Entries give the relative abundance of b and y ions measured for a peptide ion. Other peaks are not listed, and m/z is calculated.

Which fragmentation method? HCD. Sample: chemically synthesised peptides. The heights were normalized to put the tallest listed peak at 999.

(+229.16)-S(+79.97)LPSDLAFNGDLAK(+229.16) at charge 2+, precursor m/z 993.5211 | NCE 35
1589.874;30 y_13
1476.790;150 y_12
1177.678;120 y_9
1064.594;100 y_8
993.557;999 y_7
922.448;50 b_6
846.488;100 y_6
809.364;80 b_5
732.445;70 y_5
675.424;40 y_4
560.397;260 y_3
447.313;110 y_2
397.169;200 b_1
376.276;440 y_1

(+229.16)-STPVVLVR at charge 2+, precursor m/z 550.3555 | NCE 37
925.592;180 b_7
826.524;539 b_6
783.509;180 y_7
713.440;999 b_5
682.461;430 y_6
614.371;819 b_4
585.408;30 y_5
515.303;20 b_3
486.340;40 y_4
418.250;350 b_2
387.271;50 y_3
317.202;220 b_1
274.187;70 y_2
175.119;919 y_1

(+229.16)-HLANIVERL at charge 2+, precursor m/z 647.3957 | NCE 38
1006.588;170 b_7
927.562;719 y_8
877.546;250 b_6
814.478;669 y_7
778.477;430 b_5
743.441;160 y_6
665.393;659 b_4
629.398;80 y_5
581.848;270 b_8++
551.350;340 b_3
516.314;100 y_4
503.798;30 b_7++
480.313;350 b_2
439.276;60 b_6++
417.246;90 y_3
389.742;390 b_5++
367.229;999 b_1
333.200;729 b_4++
288.203;430 y_2
132.102;50 y_1

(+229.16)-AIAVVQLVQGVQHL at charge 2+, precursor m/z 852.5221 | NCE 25
1435.883;220 b_12
1403.837;40 y_13
1307.825;240 b_11
1290.753;100 y_12
1219.716;50 y_11
1208.756;90 b_10
1151.735;180 b_9
1120.647;80 y_10
1023.676;340 b_8
1021.579;60 y_9
924.608;230 b_7
893.520;50 y_8
811.524;210 b_6
786.975;999 b_13++
780.436;120 y_7
683.465;210 b_5
681.368;170 y_6
584.397;200 b_4
553.309;300 y_5
496.288;70 y_4
485.328;140 b_3
414.291;180 b_2
397.219;260 y_3
301.207;130 b_1
269.161;689 y_2

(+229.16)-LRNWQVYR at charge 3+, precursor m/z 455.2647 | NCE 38
865.432;190 y_6
751.389;330 y_5
565.309;470 y_4
513.806;240 b_6++
499.355;90 b_2
464.272;999 b_5++
437.251;789 y_3
343.254;290 b_1
338.182;400 y_2
307.203;220 b_3++
250.181;180 b_2++
175.119;929 y_1

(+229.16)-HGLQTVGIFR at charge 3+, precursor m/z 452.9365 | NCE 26
820.468;90 y_7
766.441;70 b_5
692.409;490 y_6
665.393;130 b_4
591.361;380 y_5
537.335;529 b_3
492.293;999 y_4
461.769;30 b_7++
435.271;80 y_3
433.258;20 b_6++
424.251;340 b_2
383.724;220 b_5++
367.229;80 b_1
333.200;509 b_4++
322.187;90 y_2
296.184;40 y_5++
269.171;90 b_3++
212.629;70 b_2++
184.118;30 b_1++
175.119;70 y_1

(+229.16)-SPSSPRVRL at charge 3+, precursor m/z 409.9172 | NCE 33
911.542;20 y_8
814.489;10 y_7
727.457;10 y_6
640.425;20 y_5
588.319;320 b_4
548.825;10 b_8++
501.287;729 b_3
470.774;80 b_7++
456.275;500 y_8++
421.240;250 b_6++
414.255;20 b_2
407.748;40 y_7++
387.271;250 y_3
364.232;40 y_6++
320.716;150 y_5++
317.202;999 b_1
288.203;70 y_2
194.139;60 y_3++
132.102;60 y_1

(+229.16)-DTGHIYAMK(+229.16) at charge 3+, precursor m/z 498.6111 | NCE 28
854.501;60 y_5
753.409;50 b_5
741.417;639 y_4
640.325;519 b_4
578.353;569 y_3
575.318;10 y_8++
507.316;360 y_2
503.266;170 b_3
496.283;20 y_6++
494.258;220 b_7++
458.740;240 b_6++
427.754;20 y_5++
377.208;490 b_5++
376.276;250 y_1
371.212;20 y_4++
345.197;30 b_1
320.666;999 b_4++

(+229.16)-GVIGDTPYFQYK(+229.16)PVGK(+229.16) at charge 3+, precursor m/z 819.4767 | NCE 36
1684.983;30 y_10
1470.747;60 b_11
1424.867;30 y_8
1307.683;90 b_10
1277.798;50 y_7
1179.625;80 b_9
1041.077;10 b_15++
1036.085;70 y_14++
1032.556;140 b_8
1012.567;30 b_14++
986.676;120 y_5
979.543;80 y_13++
963.032;10 b_13++
951.032;20 y_12++
914.506;310 b_12++
893.519;170 y_11++
869.493;20 b_7
842.995;170 y_10++
794.469;10 y_9++
772.440;320 b_6
712.937;90 y_8++
671.393;619 b_5
639.403;90 y_7++
629.418;999 y_4
575.373;110 y_6++
556.366;60 b_4
532.366;60 y_3
499.344;190 b_3
493.842;120 y_5++
433.297;250 y_2
386.260;350 b_2
376.276;80 y_1
287.192;140 b_1

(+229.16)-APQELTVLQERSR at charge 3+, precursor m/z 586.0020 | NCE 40
1230.680;40 y_10
1101.637;40 y_9
1081.646;27 b_8
988.553;108 y_8
968.561;81 b_7
887.506;122 y_7
869.493;257 b_6
791.444;95 b_12++
788.437;203 y_6
768.445;257 b_5
747.927;40 b_11++
728.399;810 y_12++
679.873;122 y_11++
675.353;135 y_5
655.361;999 b_4
615.844;54 y_10++
551.322;162 y_9++
547.295;67 y_4
526.319;472 b_3
494.780;81 y_8++
444.257;81 y_7++
418.252;122 y_3
398.260;40 b_2
394.722;122 y_6++
338.180;27 y_5++
301.207;635 b_1
274.151;27 y_4++
262.151;175 y_2
209.630;230 y_3++
175.119;405 y_1

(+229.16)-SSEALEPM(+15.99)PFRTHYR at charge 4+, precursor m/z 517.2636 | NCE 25
846.441;130 b_6
767.385;20 y_12++
731.867;90 y_11++
717.398;270 b_5
675.325;230 y_10++
610.803;999 y_9++
604.314;529 b_4
562.277;20 y_8++
533.277;170 b_3
488.759;100 y_7++
407.538;330 y_9+++
404.234;20 b_2
175.119;10 y_1

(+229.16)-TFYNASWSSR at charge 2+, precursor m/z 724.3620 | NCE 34
1273.605;350 b_9
1186.573;190 b_8
1117.506;889 y_9
1099.541;200 b_7
970.438;539 y_8
913.462;999 b_6
826.430;589 b_5
807.374;410 y_7
755.393;729 b_4
693.331;330 y_6
641.350;420 b_3
622.294;200 y_5
535.262;200 y_4
478.286;569 b_2
349.183;130 y_3
331.218;949 b_1
262.151;210 y_2
175.119;969 y_1

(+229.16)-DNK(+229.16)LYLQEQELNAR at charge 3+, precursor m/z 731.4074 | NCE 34
1376.717;30 y_11
1333.788;10 b_7
1263.633;110 y_10
1205.729;20 b_6
1100.569;180 y_9
1092.645;30 b_5
1009.552;150 b_13++
987.485;200 y_8
974.033;80 b_12++
929.582;30 b_4
924.512;170 y_13++
917.012;80 b_11++
867.491;40 y_12++
860.470;360 b_10++
859.427;190 y_7
816.498;20 b_3
795.948;220 b_9++
731.919;569 b_8++
730.384;290 y_6
667.398;500 b_7++
603.368;559 b_6++
602.326;110 y_5
546.826;999 b_5++
473.283;320 y_4
465.295;629 b_4++
459.240;70 b_2
408.753;310 b_3++
360.199;100 y_3
345.197;350 b_1
246.156;140 y_2
175.119;410 y_1